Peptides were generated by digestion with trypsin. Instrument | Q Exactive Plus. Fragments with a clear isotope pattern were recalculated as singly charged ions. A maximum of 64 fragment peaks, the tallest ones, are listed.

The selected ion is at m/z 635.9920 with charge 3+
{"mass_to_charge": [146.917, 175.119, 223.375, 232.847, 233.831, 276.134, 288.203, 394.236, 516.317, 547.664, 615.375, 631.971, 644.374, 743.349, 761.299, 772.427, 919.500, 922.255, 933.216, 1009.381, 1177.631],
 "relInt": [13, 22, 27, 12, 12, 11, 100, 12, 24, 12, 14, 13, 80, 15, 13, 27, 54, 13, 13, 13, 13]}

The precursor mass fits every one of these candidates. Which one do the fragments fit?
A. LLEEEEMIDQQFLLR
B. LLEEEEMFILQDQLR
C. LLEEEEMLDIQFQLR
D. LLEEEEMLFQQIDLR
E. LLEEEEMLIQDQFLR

LLEEEEMLFQQIDLR, listed as D.

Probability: 0.99
Labelled peaks:
m/z 175.119: y1
m/z 288.203: y2
m/z 516.317: y4
m/z 644.374: y5
m/z 772.427: y6
m/z 919.500: y7
m/z 743.349: b6
m/z 276.134: internal-FQ